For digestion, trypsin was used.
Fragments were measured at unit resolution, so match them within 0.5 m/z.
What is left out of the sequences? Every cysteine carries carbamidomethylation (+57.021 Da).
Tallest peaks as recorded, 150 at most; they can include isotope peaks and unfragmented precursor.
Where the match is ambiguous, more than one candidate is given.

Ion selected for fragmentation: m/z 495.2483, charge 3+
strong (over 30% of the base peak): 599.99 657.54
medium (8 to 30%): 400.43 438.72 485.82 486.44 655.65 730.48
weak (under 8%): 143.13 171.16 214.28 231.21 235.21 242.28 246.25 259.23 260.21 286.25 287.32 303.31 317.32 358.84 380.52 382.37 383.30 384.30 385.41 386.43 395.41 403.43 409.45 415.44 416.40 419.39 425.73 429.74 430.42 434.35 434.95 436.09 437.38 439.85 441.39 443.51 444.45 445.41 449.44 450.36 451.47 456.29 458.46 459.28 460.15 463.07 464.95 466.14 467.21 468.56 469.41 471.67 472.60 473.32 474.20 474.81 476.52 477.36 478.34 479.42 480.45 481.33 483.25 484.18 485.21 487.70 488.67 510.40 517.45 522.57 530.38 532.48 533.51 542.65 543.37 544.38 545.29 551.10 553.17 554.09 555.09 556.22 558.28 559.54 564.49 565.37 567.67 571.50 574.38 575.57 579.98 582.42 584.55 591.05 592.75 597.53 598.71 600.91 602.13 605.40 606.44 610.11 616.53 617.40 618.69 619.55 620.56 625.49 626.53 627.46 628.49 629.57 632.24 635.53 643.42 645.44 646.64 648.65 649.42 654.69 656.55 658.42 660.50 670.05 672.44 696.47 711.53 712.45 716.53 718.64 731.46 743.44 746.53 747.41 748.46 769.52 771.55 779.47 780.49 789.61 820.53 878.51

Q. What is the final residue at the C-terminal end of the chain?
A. Residue: arginine (R).

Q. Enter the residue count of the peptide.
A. Its length is 13 residues.

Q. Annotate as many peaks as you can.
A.
y2 246.25
y6^2 386.43
y10^2 599.99
y10^3 400.43
y11^2 657.54
y11^3 438.72
b2 171.16
b3 286.25
b12^2 655.65

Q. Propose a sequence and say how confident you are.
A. GLDPQDSLFQHAR
Probability: 0.99

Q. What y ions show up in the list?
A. y2, y6, y10 and y11.

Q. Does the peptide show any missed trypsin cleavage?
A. Missed sites: 0.

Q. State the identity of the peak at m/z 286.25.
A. The signal at m/z 286.25 corresponds to b3, namely the first 3 residues (GLD), charge 1+.

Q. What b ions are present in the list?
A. b2, b3 and b12.